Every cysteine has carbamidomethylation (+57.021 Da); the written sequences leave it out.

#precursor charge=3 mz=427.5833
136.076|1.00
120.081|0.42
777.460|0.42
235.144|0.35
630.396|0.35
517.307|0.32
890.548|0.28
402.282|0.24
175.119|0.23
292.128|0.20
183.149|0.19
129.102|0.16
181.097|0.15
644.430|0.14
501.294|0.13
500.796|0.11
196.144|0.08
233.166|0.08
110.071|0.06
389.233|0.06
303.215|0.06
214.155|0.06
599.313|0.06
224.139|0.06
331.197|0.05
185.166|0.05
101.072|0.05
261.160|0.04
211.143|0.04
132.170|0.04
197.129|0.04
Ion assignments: 175.12 is y(1), 303.22 is y(2), 402.28 is y(3), 517.31 is y(4), 630.40 is y(5), 777.46 is y(6), 389.23 is y(6)^2, 890.55 is y(7), 500.80 is y(8)-H2O^2, 501.29 is y(8)-NH3^2, 235.14 is a(2), 233.17 is int(LF-CO), 261.16 is int(LF), 292.13 is int(YQ), 101.07 is Imm-Q, 120.08 is Imm-F, 136.08 is Imm-Y
Suggested sequence: VYQLFLDVKR (prob. 0.99)
Modifications: none
Calculated monoisotopic mass: 1279.7289 Da
Precursor mass error: -0.6 ppm
Matched intensity: 79%
Bonds covered: 7 of 9
Measured neutral mass: 1279.728 Da
Order not shown by the fragments: V1-Q3

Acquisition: The digestion used trypsin. Data were collected on Q Exactive.